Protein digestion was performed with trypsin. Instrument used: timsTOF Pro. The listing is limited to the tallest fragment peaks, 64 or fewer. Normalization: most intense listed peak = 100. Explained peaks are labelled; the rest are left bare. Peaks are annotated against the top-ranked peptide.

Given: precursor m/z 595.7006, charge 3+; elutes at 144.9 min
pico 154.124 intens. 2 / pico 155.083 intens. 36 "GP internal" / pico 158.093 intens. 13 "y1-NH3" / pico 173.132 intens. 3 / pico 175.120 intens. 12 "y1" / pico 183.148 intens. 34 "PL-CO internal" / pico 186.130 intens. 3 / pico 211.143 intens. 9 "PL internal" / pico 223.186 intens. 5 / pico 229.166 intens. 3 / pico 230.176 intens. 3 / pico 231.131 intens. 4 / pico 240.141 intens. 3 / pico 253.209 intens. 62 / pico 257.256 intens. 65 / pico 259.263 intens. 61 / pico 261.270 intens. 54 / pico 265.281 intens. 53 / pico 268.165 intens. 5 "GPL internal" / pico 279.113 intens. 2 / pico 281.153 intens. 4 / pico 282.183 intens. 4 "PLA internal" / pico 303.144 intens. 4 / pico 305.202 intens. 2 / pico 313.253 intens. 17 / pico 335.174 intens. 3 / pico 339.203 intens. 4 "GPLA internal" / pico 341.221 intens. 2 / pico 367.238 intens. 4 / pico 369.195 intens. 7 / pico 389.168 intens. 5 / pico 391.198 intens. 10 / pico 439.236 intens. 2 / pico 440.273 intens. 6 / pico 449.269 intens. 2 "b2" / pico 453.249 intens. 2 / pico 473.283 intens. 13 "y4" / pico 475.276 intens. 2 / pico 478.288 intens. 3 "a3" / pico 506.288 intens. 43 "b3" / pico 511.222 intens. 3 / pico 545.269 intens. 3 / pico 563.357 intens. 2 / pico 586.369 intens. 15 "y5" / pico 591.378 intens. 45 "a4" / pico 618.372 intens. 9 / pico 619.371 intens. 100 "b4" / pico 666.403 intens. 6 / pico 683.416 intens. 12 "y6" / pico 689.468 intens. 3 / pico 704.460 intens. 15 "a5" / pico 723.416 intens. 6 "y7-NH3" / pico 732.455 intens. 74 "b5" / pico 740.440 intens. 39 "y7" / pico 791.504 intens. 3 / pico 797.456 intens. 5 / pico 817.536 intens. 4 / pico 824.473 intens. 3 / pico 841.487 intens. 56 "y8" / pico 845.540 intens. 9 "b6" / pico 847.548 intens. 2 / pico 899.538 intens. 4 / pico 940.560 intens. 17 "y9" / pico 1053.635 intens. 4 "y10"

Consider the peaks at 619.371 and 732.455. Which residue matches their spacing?
The peaks are 113.084 apart, matching leucine or isoleucine (L/I) with residue mass 113.084.

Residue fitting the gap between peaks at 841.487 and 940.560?
A gap of 99.073 fits valine (V), residue mass 99.068.

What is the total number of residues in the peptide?
The peptide is 15 residues long.

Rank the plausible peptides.
[TMTpro]-GSGLLLVTGPLALNR
Confidence: 99%

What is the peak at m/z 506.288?
m/z 506.288 is b3: the first 3 residues (GSG), charge 1+.

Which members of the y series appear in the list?
y1, y4, y5, y6, y7, y8, y9 and y10.

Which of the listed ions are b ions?
b2, b3, b4, b5 and b6.